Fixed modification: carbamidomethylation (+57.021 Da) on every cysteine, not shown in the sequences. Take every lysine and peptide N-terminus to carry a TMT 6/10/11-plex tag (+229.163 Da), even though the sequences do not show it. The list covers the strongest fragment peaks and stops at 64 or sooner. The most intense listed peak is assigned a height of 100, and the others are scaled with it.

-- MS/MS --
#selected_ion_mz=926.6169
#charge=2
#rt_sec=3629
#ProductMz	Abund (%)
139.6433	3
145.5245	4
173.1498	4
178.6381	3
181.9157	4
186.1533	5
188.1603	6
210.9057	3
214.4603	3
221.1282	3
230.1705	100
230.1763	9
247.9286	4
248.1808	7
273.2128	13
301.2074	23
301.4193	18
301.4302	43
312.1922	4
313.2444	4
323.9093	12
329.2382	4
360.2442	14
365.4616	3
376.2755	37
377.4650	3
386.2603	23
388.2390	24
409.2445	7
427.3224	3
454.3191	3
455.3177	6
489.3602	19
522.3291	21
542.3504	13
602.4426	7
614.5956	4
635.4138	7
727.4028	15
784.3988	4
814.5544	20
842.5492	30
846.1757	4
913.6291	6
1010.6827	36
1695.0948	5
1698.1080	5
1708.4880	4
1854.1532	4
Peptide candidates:
1. ASPKPPTLIIK (0.99)
Modifications: only the fixed ones | Mass error: +1.4 ppm | Share of listed intensity explained: 63% | Backbone bonds with an ion: 7 of 10 | From protein: Disks large-associated protein 3 (Dlgap3, Q6PFD5) | Protein positions: 602-612 | Neutral mass: 1851.219 Da
Ion assignments: 230.1705 cleaved tag; 273.2128 a1; 301.2074 b1; 312.1922 int(PTL); 360.2442 a2; 376.2755 y1; 388.2390 b2; 409.2445 int(PPTL); 489.3602 y2; 522.3291 int(PPTLI); 542.3504 int(SPK); 602.4426 y3; 635.4138 int(PPTLII); 814.5544 a4; 842.5492 b4; 913.6291 y6; 1010.6827 y7

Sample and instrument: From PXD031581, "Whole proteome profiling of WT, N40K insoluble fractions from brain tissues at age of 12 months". The sample material stems from Mus musculus. Sample details: run type: fraction series; material: hippocampus; time: 12 months of age; extract: RIPA-insoluble fraction (8 M urea, 2% SDS); tmt mix: wild type and N40K transgenic; fraction: 34. enzyme=trypsin. Fragmentation: HCD; instrument: Q Exactive HF.